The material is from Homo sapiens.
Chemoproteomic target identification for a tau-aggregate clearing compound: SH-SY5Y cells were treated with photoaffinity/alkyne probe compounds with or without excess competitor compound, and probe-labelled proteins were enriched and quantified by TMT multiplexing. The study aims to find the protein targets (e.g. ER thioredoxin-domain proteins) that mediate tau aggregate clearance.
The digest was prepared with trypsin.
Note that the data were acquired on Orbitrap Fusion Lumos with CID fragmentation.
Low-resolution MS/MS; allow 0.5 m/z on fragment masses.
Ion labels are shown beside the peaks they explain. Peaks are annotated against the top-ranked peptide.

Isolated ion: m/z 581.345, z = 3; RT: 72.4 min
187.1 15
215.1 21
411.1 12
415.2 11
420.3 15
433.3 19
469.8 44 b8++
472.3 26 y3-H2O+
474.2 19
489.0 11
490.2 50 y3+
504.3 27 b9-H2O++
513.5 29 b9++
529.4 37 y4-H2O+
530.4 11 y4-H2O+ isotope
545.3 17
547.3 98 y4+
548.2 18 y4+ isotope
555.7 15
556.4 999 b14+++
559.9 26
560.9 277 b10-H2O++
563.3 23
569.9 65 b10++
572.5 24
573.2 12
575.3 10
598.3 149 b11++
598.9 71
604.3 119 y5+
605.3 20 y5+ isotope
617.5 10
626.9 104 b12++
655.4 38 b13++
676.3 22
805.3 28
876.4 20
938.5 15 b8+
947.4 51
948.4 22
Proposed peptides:
- (tmt)-SPAGPTVVSIGGGK(tmt)G: strong
Chemical formula: C71[13C]8H134N18[15N]2O23
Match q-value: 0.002
Organism: Homo sapiens
Measured neutral mass: 1741.013 Da
Order not fixed by the main ion series: S1-V8